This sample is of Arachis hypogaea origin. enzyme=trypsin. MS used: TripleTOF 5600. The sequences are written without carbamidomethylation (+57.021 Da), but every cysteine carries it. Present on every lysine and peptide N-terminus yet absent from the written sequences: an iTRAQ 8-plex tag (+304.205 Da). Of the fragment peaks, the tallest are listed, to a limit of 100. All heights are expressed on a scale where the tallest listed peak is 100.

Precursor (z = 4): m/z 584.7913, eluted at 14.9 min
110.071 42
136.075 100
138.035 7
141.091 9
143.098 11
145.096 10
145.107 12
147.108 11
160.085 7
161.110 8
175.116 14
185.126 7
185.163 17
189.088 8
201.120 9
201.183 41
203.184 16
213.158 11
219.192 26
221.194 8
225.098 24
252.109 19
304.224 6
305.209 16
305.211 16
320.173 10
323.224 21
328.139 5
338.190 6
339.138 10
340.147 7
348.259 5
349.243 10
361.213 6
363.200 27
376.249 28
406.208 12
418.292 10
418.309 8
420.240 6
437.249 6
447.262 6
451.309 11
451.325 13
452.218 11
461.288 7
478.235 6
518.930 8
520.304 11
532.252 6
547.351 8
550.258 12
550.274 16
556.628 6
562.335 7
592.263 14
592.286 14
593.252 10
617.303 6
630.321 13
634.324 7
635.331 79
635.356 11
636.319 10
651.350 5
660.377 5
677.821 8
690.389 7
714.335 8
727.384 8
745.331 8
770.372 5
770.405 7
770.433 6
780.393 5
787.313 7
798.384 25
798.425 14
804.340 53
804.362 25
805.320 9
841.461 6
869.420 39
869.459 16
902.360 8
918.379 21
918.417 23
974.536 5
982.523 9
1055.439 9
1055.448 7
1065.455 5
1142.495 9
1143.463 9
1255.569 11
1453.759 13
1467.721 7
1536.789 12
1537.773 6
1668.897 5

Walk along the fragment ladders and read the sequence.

Neutral mass 2335.136 Da (precursor m/z 584.7913, 4+).

y series, C-terminal residue first, counted from water plus a proton (19.018):
y1 175.116: +156.098 = R
y3 363.200: +188.084 = possibly S + T
y4 478.235: +115.035 = D
y5 592.263: +114.028 = N
y7 804.340: +212.077 = possibly D + P
y8 918.379: +114.039 = N
y9 1055.448: +137.069 = H
y10 1142.495: +87.047 = S
y11 1255.569: +113.074 = L/I
y13 1467.721: +212.152 = possibly L/I + V
Gap from the last y ion to MH+: 868.42 = residues left unassigned

b ladder from the N-terminus, baseline proton = 1.007:
b1 376.249: +375.242 = A with the terminal +304.21
b3 520.304: +144.055 = possibly G + S
b4 635.331: +115.027 = D
b5 798.384: +163.053 = Y
b6 869.420: +71.036 = A
b7 982.523: +113.103 = L/I

Across the two ladders, b 982.523 to the complement of y 1255.569: 99.06 = V

Partial sequence: A[gap 144.055]DYALVLSHN[gap 212.077]ND[gap 188.084]R. I and L are not distinguished.

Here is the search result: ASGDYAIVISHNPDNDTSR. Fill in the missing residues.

SG weighs 144.053, for the gap of 144.055.
PD weighs 212.080, for the gap of 212.077.
TS weighs 188.080, for the gap of 188.084.
Its calculated mass is 2335.135 Da, and the precursor gives 2335.136.

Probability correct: 99%
Assigned peaks: immonium H 110.07; immonium Y 136.08; y1 175.12; tag ion 305.21; a1 348.26; y3 363.20; b1 376.25; internal-VISH 437.25; internal-YAIV 447.26; y12+++ 452.22; y4 478.24; b3 520.30; y5 592.26; b4 635.33; y12++ 677.82; b5-H2O 780.39; y7-NH3 787.31; b5 798.38; y7 804.34; b6 869.42; y8 918.38; b7 982.52; y9 1055.45; y10 1142.50; y11 1255.57; y13 1467.72